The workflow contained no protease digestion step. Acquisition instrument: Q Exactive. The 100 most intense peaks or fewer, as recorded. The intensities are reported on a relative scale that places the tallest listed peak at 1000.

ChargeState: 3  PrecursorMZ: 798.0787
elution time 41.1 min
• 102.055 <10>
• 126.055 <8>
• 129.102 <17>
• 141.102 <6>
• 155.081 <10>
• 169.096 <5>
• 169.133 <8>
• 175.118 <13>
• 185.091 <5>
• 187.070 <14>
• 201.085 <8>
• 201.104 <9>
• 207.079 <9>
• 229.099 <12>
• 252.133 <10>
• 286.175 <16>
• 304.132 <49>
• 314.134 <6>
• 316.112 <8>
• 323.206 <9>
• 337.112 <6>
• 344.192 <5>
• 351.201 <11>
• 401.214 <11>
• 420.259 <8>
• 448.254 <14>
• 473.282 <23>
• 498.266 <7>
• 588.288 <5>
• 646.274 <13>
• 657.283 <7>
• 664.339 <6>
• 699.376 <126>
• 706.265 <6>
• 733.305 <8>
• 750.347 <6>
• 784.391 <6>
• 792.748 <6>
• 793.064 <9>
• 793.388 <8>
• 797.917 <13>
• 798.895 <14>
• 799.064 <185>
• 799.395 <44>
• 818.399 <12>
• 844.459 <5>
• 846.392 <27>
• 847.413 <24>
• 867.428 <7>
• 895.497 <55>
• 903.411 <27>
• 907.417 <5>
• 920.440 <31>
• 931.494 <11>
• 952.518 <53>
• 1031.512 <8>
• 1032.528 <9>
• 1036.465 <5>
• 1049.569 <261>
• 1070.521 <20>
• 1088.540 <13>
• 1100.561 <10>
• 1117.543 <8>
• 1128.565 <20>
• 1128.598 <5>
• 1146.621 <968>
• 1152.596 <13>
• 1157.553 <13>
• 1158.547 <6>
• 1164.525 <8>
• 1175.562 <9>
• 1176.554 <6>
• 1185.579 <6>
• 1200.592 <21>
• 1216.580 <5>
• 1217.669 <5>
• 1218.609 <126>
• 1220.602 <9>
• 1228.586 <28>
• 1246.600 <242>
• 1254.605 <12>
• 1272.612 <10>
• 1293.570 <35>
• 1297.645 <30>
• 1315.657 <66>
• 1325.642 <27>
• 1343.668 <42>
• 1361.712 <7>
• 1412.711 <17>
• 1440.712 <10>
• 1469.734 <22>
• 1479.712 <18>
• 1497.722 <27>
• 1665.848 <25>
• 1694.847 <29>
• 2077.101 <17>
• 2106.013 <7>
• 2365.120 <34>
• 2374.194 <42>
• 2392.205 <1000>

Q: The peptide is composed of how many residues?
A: 24 residues long.

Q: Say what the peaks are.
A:
a1 102.055
int(AP-CO) 141.102
int(PG) 155.081
int(AP) 169.096
y1 175.118
b2 187.070
int(PPG) 252.133
b3 316.112
int(KGSA) 344.192
int(PGPV) 351.201
y8^2 448.254
y4 473.282
b12^2 588.288
b6 646.274
y6 699.376
b7 733.305
a8 818.399
b8 846.392
y8 895.497
b9 903.411
y9 952.518
b10 1031.512
y10 1049.569
b11-H2O 1070.521
y11 1146.621
b12-H2O 1157.553
b12-H2O isotope 1158.547
b12 1175.562
y12 1217.669
a13 1218.609
b13-H2O 1228.586
b13 1246.600
b14-H2O 1325.642
y14 1361.712
a15 1412.711
b15 1440.712
a16 1469.734
b16-H2O 1479.712
b16 1497.722
y21 2077.101
parent 2392.205

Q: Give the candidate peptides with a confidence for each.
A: (ac)-SGESSRSLGKGSAPPGPVPEGQIR (99%)